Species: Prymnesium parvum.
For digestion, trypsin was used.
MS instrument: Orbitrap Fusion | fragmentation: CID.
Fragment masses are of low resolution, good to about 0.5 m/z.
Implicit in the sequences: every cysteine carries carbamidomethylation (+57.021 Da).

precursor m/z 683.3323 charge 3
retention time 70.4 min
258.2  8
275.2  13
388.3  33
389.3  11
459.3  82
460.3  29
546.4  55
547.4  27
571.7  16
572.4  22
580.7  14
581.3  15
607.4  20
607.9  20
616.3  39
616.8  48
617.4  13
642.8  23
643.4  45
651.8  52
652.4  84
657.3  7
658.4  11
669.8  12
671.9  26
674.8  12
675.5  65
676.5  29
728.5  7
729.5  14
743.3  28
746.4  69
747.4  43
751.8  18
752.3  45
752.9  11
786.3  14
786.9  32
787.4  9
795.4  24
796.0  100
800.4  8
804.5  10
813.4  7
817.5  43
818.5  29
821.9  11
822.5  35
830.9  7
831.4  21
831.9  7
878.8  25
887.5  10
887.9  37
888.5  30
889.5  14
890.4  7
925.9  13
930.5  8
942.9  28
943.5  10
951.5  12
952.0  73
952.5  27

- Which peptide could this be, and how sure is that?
  1. GITHSESFATEAAAESALQK: 99%

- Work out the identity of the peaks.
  {"459.3": "y(4)", "746.4": "y(7)", "675.5": "y(6)", "546.4": "y(5)", "651.8": "b(13)^2", "752.3": "b(15)^2", "817.5": "y(8)", "747.4": "y(7) 13C", "616.3": "b(12)^2", "388.3": "y(3)", "888.5": "y(9)", "676.5": "y(6) 13C", "818.5": "y(8) 13C", "460.3": "y(4) 13C", "547.4": "y(5) 13C", "795.4": "b(16)^2", "607.4": "b(6)-H2O or b(12)-H2O^2", "889.5": "y(9) 13C", "580.7": "b(11)^2", "275.2": "y(2)", "951.5": "b(19)^2", "658.4": "y(6)-NH3", "389.3": "y(3) 13C", "821.9": "b(17)-H2O^2", "887.5": "b(18)^2", "258.2": "y(2)-NH3", "930.5": "b(9)", "800.4": "y(8)-NH3", "657.3": "y(6)-H2O", "830.9": "b(17)^2", "728.5": "y(7)-H2O"}